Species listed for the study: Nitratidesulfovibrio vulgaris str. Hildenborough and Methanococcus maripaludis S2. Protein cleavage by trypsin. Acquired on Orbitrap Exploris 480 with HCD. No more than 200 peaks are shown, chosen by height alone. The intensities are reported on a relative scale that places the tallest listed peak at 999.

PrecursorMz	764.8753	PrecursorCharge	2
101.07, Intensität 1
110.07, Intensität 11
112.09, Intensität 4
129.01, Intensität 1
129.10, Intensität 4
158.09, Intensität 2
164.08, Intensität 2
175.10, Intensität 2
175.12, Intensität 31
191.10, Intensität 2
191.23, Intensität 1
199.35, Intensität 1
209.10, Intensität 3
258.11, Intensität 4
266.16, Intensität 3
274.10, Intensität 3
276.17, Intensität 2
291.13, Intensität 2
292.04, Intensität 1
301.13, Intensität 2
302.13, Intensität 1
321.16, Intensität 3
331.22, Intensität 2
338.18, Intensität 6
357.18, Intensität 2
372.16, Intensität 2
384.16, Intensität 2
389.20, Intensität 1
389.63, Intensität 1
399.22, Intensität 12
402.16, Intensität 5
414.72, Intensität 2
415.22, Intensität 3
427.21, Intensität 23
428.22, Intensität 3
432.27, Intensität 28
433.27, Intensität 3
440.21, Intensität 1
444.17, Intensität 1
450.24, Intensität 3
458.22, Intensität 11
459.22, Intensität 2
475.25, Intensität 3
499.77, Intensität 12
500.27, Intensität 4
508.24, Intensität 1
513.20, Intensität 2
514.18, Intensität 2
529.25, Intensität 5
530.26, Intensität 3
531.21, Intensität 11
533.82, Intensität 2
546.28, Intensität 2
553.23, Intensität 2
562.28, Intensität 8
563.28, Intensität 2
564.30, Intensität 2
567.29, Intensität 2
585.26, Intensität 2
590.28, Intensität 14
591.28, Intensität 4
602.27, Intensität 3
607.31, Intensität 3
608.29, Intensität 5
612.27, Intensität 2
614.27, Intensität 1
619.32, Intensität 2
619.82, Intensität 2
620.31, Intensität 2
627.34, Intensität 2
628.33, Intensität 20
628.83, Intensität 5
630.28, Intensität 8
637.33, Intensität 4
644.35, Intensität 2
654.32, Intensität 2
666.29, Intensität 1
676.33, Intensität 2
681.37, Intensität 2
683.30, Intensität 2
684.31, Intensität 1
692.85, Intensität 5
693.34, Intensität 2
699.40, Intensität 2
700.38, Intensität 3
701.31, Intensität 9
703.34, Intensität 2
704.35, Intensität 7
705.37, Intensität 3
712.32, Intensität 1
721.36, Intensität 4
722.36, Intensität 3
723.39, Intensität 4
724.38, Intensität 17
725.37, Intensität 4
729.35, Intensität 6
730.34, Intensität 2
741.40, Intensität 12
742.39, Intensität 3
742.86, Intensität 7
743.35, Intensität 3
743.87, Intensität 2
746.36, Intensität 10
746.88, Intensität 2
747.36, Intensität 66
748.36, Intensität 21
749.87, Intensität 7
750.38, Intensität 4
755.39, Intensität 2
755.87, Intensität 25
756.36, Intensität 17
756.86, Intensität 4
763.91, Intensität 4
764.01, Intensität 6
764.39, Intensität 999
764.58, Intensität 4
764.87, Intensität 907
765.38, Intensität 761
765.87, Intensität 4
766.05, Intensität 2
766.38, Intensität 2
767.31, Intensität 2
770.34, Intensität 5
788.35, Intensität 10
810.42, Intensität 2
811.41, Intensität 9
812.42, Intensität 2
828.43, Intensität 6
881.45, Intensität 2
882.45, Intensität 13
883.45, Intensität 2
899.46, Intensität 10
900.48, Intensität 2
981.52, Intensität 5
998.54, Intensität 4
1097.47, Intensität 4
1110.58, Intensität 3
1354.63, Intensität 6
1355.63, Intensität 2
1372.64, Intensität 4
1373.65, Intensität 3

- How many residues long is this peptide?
  Length: 14 residues.

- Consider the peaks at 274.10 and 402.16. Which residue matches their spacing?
  The spacing of 128.06 matches glutamine (Q), whose residue mass is 128.06.

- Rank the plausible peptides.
  SGEQEVASPPDTRR (0.99)

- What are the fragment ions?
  {"175.12": "y1+", "331.22": "y2+", "432.27": "y3+", "644.35": "y5+", "741.40": "y6+", "828.43": "y7+", "414.72": "y7++", "899.46": "y8+", "450.24": "y8++", "998.54": "y9+", "499.77": "y9++", "564.30": "y10++", "628.33": "y11++", "692.85": "y12++", "721.36": "y13++", "274.10": "b3+", "402.16": "b4+", "531.21": "b5+", "630.28": "b6+", "701.31": "b7+", "788.35": "b8+", "1097.47": "b11+", "1354.63": "b13+", "158.09": "y1-NH3+", "723.39": "y6-H2O+", "724.38": "y6-NH3+", "810.42": "y7-H2O+", "811.41": "y7-NH3+", "881.45": "y8-H2O+", "882.45": "y8-NH3+", "981.52": "y9-NH3+", "619.32": "y11-H2O++", "619.82": "y11-NH3++", "513.20": "b5-H2O+", "514.18": "b5-NH3+", "612.27": "b6-H2O+", "683.30": "b7-H2O+", "770.34": "b8-H2O+", "755.87": "precursor-H2O++", "764.87": "precursor++", "258.11": "internal EQ", "357.18": "internal QEV", "428.22": "internal QEVA", "444.17": "internal GEQE", "567.29": "internal PPDTR", "101.07": "immonium Q", "112.09": "immonium R-NH3", "433.27": "y3+ isotope", "500.27": "y9++ isotope", "628.83": "y11++ isotope", "684.31": "b7-H2O+ isotope", "693.34": "y12++ isotope", "756.36": "precursor-H2O++ isotope", "756.86": "precursor-H2O++ 2nd isotope", "765.38": "precursor++ isotope", "812.42": "y7-NH3+ isotope", "883.45": "y8-NH3+ isotope", "1355.63": "b13+ isotope"}